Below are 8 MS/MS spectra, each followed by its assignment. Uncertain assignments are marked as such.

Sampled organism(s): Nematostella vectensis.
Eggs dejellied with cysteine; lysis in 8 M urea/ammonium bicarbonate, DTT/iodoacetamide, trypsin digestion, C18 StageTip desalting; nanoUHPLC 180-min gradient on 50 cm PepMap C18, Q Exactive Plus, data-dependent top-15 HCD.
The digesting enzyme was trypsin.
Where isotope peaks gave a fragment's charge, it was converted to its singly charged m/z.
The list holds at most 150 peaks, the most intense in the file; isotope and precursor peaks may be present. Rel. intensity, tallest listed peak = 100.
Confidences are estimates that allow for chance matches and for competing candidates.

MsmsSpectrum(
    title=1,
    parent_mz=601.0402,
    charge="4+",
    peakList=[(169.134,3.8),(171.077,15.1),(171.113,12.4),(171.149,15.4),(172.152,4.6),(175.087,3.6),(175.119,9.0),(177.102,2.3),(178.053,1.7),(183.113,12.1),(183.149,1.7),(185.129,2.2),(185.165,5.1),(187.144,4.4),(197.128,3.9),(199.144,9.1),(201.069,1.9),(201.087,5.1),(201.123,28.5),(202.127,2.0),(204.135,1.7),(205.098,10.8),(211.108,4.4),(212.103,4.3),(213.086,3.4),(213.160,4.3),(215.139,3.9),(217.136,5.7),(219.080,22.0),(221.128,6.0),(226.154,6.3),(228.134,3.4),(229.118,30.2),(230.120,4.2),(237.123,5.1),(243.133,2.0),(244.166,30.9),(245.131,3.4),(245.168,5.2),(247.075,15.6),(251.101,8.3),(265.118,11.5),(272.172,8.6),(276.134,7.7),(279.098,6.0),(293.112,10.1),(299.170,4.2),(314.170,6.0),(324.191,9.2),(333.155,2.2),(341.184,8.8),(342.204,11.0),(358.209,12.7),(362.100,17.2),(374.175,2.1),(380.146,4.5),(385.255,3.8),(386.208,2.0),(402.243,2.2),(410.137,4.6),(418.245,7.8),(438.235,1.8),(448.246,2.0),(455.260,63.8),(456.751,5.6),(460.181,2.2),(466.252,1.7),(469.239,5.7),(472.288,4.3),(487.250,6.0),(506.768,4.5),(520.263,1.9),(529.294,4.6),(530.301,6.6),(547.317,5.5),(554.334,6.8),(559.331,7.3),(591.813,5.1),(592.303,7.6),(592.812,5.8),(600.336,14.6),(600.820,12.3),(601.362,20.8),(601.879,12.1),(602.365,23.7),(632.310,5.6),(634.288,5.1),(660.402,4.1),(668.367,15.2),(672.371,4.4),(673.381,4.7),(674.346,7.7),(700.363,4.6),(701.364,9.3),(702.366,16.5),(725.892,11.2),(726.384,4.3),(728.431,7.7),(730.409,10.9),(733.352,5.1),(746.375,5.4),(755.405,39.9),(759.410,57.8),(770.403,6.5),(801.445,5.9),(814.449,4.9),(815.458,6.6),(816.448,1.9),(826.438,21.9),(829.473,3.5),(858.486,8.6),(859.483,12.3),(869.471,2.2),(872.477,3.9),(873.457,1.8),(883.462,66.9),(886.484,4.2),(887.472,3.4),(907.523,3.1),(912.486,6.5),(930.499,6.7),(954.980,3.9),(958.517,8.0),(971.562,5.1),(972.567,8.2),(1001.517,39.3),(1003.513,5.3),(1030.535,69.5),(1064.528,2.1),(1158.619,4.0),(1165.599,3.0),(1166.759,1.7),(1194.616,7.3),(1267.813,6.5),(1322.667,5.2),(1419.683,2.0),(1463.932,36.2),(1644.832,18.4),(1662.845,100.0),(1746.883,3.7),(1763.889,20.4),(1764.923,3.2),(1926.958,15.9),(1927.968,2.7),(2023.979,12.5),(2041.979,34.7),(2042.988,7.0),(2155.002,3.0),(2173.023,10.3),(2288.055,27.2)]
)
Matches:
- IDMDYTPDKQYTW[+15.9949]KIENPK	near certain, 99%
Modified residues: oxidation on W13
Neutral mass: 2400.132 Da
Residues the ladder does not order: P7-D8, Y11-T12, K14-I15, P18-K19
Identified fragments: 1662.85 [y13] | 2041.98 [y16] | 244.17 [y2] | 229.12 [b2] | 201.12 [a2] | 2288.06 [y18] | 1763.89 [y14] | 1644.83 [y13-H2O] | 362.10 [DMD internal] | 1926.96 [y15] | 358.21 [y3] | 2023.98 [y16-H2O] | 725.89 [y11^2] | 2173.02 [y17] | 341.18 [y3-NH3] | 728.43 [y6] | 1194.62 [y9] | 2042.99 [y16+i] | 930.50 [y7] | 912.49 [y7-H2O] | 226.15 [y2-H2O] | 487.25 [y4] | 469.24 [y4-H2O] | 456.75 [y7-H2O^2] | 1322.67 [y10] | 245.17 [y2+i] | 733.35 [PDKQYT internal] | 410.14 [MDY internal] | 380.15 [DYT internal] | 211.11 [b2-H2O] | 230.12 [b2+i] | 954.98 [y15-H2O^2] | 1746.88 [y14-NH3] | 2155.00 [y17-H2O] | 1927.97 [y15+i] | 202.13 [a2+i] | 873.46 [y14-H2O^2]

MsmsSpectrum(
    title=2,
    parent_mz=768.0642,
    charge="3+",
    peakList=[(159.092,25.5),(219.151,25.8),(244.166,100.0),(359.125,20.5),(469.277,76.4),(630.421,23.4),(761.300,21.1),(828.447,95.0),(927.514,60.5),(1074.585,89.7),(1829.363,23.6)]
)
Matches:
- FTVWYYPTAVFVDQDILPK	toss-up, 60%
Neutral mass: 2301.171 Da
Identified fragments: 244.17 [y2] | 828.45 [y7] | 1074.59 [y9] | 927.51 [y8] | 159.09 [W immonium]

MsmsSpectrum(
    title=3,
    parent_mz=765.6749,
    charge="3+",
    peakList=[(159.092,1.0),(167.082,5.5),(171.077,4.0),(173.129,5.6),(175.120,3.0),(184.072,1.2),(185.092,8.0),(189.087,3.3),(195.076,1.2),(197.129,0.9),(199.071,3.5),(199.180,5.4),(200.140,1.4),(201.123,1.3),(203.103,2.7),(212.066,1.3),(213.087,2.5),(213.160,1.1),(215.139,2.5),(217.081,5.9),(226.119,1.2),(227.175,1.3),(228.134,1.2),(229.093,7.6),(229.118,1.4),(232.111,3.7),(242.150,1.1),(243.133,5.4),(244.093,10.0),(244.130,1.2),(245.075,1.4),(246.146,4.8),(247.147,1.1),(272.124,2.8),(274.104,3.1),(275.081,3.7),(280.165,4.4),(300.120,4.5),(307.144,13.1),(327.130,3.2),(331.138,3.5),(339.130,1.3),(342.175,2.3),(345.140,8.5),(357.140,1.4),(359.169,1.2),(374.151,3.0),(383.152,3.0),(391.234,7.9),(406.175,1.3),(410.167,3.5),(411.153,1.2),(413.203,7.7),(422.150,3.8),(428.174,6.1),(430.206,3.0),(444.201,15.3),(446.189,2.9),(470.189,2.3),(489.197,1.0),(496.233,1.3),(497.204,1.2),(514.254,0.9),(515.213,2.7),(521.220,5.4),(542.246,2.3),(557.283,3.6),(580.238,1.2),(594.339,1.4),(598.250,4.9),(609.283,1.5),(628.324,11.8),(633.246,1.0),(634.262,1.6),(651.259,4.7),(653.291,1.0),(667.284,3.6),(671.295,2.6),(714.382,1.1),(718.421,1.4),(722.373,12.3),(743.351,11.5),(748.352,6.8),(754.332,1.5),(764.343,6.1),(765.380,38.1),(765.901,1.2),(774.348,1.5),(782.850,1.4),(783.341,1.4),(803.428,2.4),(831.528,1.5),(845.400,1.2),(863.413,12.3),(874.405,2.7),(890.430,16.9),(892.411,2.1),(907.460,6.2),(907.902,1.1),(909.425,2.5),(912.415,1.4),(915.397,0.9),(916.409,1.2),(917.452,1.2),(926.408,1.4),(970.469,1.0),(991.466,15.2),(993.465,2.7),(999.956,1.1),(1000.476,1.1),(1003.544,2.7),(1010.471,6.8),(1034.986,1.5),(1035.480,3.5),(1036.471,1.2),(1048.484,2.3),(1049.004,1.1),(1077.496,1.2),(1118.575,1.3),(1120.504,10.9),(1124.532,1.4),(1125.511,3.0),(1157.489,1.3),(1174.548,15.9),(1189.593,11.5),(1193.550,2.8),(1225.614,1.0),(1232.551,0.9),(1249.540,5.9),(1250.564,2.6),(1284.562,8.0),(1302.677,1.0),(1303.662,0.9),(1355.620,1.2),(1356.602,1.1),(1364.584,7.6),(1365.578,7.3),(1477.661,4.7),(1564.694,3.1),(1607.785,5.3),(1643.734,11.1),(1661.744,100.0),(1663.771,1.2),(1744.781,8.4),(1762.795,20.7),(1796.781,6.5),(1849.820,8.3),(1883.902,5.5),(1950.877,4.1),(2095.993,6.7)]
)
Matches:
- AGDTTSTPSLDEETFDALHC[+57.0215]K	near certain, 99%
Modified residues: carbamidomethylation on C20
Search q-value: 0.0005
Neutral mass: 2294.003 Da
Residues the ladder does not order: A1-D3, C20-K21
Identified fragments: 1661.74 [y14] | 1762.80 [y15] | 890.43 [y7] | 444.20 [y3] | 991.47 [y8] | 307.14 [y2] | 628.32 [y5] | 743.35 [y6] | 1643.73 [y14-H2O] | 1120.50 [y9] | 244.09 [b3] | 345.14 [b4] | 1744.78 [y15-H2O] | 1849.82 [y16] | 185.09 [PS internal] | 413.20 [PSLD internal] | 1364.58 [y11] | 1365.58 [y11+i] | 428.17 [b5-H2O] | 1249.54 [y10] | 217.08 [DT internal] | 173.13 [SL-CO internal] | 167.08 [PS-H2O internal] | 1477.66 [y12] | 1950.88 [y17] | 171.08 [TS-H2O internal] | 557.28 [y4] | 199.07 [DT-H2O internal] | 189.09 [TS internal] | 327.13 [b4-H2O] | 1564.69 [y13] | 274.10 [GDT internal] | 446.19 [b5] | 203.10 [TT internal] | 515.21 [b6-H2O] | 542.25 [PSLDE internal] | 634.26 [b7] | 229.12 [LD internal] | 245.08 [DE internal] | 782.85 [y13^2] | 201.12 [SL internal] | 496.23 [y8^2] | 1157.49 [b12-H2O] | 916.41 [y16-H2O^2]

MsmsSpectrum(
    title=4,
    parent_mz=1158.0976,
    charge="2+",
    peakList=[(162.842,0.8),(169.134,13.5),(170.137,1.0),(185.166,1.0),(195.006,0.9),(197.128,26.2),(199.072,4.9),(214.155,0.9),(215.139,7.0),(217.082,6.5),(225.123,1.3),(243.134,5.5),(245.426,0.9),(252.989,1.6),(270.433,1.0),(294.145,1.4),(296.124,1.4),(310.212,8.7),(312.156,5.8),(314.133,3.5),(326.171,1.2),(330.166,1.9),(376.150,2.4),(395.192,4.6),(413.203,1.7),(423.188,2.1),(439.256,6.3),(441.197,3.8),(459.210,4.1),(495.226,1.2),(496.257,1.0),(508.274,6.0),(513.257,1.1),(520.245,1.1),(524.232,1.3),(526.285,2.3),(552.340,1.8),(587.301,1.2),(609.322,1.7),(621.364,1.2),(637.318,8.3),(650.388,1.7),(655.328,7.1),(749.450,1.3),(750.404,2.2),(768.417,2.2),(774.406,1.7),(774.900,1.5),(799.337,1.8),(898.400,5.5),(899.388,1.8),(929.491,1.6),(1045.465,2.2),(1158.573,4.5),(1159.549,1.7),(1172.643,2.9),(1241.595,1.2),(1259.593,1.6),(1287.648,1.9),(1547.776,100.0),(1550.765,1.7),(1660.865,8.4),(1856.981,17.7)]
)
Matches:
- ELSEPVIPYDFFEVFLTAAK	very likely, 90%
Modified residues: none
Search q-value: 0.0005
Neutral mass: 2314.181 Da
Residues the ladder does not order: E1-L2, P5-V6, P8-Y9, F11-E13, F15-K20
Identified fragments: 1547.78 [y13] | 197.13 [PV internal] | 1856.98 [y16] | 169.13 [PV-CO internal] | 310.21 [PVI internal] | 1660.87 [y14] | 637.32 [b6-H2O] | 655.33 [b6] | 215.14 [a2] | 217.08 [SE internal] | 439.26 [EPVI internal] | 312.16 [b3-H2O] | 243.13 [b2] | 199.07 [SE-H2O internal] | 459.21 [b4] | 441.20 [b4-H2O] | 314.13 [SEP internal] | 1172.64 [y10] | 376.15 [PYD internal] | 768.42 [b7] | 750.40 [b7-H2O] | 1287.65 [y11] | 330.17 [b3] | 650.39 [y6] | 413.20 [SEPV internal] | 774.41 [y13^2] | 774.90 [y13^2+i] | 296.12 [SEP-H2O internal] | 749.45 [y7] | 225.12 [b2-H2O] | 326.17 [EPV internal] | 170.14 [PV-CO internal+i]

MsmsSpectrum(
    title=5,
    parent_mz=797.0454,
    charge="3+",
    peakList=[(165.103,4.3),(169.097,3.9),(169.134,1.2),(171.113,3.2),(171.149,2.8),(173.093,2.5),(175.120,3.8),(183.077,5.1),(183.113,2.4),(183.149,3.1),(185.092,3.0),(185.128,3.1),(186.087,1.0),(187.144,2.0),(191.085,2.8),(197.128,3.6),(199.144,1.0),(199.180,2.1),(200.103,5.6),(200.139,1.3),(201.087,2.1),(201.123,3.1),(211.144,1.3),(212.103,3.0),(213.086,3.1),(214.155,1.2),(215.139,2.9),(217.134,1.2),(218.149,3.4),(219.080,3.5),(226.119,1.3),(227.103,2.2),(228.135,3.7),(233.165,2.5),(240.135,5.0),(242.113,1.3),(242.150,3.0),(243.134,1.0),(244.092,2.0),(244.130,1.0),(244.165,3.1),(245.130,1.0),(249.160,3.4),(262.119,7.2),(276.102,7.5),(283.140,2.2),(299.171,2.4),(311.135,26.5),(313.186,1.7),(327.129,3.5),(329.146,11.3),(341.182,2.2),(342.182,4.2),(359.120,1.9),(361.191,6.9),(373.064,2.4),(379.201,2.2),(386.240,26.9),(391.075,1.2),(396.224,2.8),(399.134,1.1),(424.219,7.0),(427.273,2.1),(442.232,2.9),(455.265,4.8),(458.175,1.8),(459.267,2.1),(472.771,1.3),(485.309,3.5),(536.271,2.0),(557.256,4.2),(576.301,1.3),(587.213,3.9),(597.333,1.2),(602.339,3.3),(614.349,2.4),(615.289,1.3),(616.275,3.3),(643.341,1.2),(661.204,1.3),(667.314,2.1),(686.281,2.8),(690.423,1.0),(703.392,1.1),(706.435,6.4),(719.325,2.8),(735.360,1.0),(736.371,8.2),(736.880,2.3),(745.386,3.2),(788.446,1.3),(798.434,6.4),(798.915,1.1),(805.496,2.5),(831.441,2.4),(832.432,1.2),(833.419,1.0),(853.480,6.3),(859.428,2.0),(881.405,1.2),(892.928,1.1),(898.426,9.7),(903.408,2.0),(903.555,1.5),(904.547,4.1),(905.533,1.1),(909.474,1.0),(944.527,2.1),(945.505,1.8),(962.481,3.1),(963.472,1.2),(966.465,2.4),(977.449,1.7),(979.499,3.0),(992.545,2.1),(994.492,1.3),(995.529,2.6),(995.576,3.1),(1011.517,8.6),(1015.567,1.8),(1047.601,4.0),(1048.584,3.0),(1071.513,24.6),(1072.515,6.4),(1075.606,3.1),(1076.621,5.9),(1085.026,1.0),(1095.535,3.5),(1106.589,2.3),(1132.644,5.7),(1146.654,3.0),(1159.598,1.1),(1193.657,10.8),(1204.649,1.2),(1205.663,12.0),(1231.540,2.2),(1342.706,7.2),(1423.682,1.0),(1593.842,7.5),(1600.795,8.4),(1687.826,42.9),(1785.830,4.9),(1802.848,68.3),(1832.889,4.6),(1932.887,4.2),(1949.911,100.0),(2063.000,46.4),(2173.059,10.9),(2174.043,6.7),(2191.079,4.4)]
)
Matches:
- VVDNEPPFIFC[+57.0215]PDNMEVPAAK	very likely, 90%
Modified residues: carbamidomethylation on C11
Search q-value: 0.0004
Neutral mass: 2388.114 Da
Residues the ladder does not order: D3-E5, P6-F8, P12-D13, P18-A19, A20-K21
Identified fragments: 386.24 [y4] | 1071.51 [y10] | 898.43 [b8] | 1011.52 [b9] | 1072.52 [y10+i] | 1832.89 [y16] | 557.26 [b5] | 485.31 [y5] | 218.15 [y2] | 616.28 [y11^2] | 745.39 [y7] | 201.12 [y2-NH3] | 171.15 [a2] | 299.17 [y6-NH3^2] | 614.35 [y6] | 1231.54 [y11] | 859.43 [y8] | 200.14 [y2-H2O] | 994.49 [b9-NH3] | 881.41 [b8-NH3] | 597.33 [y6-NH3] | 199.14 [b2]

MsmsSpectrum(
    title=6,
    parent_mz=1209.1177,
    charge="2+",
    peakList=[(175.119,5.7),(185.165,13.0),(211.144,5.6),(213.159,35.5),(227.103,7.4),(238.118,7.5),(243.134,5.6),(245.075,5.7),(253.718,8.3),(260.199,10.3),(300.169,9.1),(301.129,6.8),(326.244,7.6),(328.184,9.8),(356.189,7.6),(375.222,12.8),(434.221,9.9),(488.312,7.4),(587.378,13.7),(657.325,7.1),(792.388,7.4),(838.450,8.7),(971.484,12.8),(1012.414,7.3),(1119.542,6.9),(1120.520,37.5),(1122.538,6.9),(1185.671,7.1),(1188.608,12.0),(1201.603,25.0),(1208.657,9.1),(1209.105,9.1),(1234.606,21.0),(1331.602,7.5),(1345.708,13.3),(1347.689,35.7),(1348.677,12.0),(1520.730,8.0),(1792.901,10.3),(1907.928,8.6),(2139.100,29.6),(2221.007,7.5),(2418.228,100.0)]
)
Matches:
- VIIWNTEDVLLEEANMLTGEK	very likely, 90%
Modified residues: none
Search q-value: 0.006
Neutral mass: 2416.221 Da
Residues the ladder does not order: V1-I2, W4-D8, L11-A14, N15-L17, T18-K21
Identified fragments: 1347.69 [y12] | 213.16 [b2] | 1234.61 [y11] | 185.17 [a2] | 971.48 [b8] | 434.22 [y4] | 328.18 [DVL internal] | 838.45 [b7-H2O] | 326.24 [b3] | 792.39 [y7]

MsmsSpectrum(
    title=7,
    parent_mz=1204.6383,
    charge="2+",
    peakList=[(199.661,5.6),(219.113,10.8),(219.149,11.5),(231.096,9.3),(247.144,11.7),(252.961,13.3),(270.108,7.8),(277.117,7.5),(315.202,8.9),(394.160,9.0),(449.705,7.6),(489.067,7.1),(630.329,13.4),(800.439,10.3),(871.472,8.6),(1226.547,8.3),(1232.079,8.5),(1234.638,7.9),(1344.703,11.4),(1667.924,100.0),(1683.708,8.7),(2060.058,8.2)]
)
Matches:
- FVTEYTPIIMSLLLEEVDPAK	toss-up, 60%
Neutral mass: 2407.262 Da
Identified fragments: 1667.92 [y15] | 247.14 [b2] | 219.15 [a2] | 1344.70 [y12] | 231.10 [TE internal] | 394.16 [TEY internal] | 315.20 [y3]

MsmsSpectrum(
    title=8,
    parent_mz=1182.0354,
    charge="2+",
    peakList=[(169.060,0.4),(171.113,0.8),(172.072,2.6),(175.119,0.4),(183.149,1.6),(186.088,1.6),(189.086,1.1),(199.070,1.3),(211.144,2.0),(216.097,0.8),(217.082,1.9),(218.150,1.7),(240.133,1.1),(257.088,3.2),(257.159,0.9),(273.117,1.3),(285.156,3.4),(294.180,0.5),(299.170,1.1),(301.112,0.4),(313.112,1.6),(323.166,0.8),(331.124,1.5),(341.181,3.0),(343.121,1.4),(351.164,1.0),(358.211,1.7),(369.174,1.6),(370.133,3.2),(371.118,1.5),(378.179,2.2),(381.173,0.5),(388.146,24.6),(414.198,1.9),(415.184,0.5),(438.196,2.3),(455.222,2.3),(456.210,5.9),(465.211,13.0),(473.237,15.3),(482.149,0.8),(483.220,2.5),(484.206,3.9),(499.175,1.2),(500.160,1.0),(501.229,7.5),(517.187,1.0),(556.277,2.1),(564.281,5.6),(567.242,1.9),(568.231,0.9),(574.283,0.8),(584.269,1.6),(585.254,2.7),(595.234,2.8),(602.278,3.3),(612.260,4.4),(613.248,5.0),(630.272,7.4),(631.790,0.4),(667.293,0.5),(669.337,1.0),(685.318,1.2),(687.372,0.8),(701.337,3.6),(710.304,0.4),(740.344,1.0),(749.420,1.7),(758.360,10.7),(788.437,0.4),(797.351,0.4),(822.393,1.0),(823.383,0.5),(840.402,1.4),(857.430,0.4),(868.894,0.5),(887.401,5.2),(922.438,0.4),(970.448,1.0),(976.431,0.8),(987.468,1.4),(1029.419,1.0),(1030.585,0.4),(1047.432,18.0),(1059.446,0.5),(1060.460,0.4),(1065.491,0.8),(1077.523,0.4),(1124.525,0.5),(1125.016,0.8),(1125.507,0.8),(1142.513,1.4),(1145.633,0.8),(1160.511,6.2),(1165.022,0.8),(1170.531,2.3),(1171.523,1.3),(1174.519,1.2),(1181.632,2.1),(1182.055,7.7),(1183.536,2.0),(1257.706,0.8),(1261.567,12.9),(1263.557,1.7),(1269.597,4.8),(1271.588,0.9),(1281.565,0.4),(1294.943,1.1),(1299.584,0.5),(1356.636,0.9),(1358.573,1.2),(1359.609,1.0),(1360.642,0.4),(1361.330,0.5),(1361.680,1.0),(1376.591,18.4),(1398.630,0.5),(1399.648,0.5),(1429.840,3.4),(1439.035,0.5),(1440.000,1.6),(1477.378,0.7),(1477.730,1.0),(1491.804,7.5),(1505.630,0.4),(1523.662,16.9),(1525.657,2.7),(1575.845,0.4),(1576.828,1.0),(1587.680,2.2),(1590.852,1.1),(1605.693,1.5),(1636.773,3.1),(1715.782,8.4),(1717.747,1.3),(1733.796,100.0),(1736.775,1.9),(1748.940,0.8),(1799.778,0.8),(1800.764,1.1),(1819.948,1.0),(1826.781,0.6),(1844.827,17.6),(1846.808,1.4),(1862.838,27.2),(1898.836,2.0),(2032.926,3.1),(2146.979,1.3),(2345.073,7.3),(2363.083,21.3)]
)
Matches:
- DTNGIEPLFDTIC[+57.0215]EGHVSC[+57.0215]AK	near certain, 99%
Modified residues: carbamidomethylation on C13 and carbamidomethylation on C19
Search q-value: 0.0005
Neutral mass: 2362.056 Da
Residues the ladder does not order: P7-L8, A20-K21
Identified fragments: 1733.80 [y15] | 1862.84 [y16] | 388.15 [b4] | 1376.59 [y12] | 1047.43 [y9] | 1844.83 [y16-H2O] | 1523.66 [y13] | 473.24 [a5] | 465.21 [y4] | 1261.57 [y11] | 758.36 [y7] | 1715.78 [y15-H2O] | 501.23 [b5] | 630.27 [b6] | 1160.51 [y10] | 564.28 [y5] | 887.40 [y8] | 613.25 [b6-NH3] | 612.26 [b6-H2O] | 484.21 [b5-NH3] | 701.34 [y6] | 285.16 [NGI internal] | 602.28 [a6] | 370.13 [b4-H2O] | 2032.93 [y18] | 172.07 [NG internal] | 483.22 [b5-H2O] | 1587.68 [b14-H2O] | 378.18 [y3] | 1898.84 [b17] | 211.14 [PL internal] | 217.08 [b2] | 414.20 [NGIE internal] | 358.21 [PLF internal] | 218.15 [y2] | 313.11 [b3-H2O] | 183.15 [PL-CO internal] | 371.12 [b4-NH3] | 331.12 [b3] | 1605.69 [b14] | 840.40 [b8] | 987.47 [b9] | 1142.51 [y10-H2O] | 199.07 [b2-H2O] | 2146.98 [y19] | 273.12 [TNG internal] | 1358.57 [y12-H2O] | 189.09 [a2] | 970.45 [b9-NH3] | 740.34 [y7-H2O] | 1029.42 [y9-H2O] | 822.39 [b8-H2O] | 574.28 [PLFDT internal] | 1799.78 [b16] | 1065.49 [y19-NH3^2] | 687.37 [PLFDTI internal] | 216.10 [TN internal] | 171.11 [GI internal] | 823.38 [b8-NH3] | 1124.53 [y20^2] | 1505.63 [y13-H2O] | 710.30 [b7-NH3]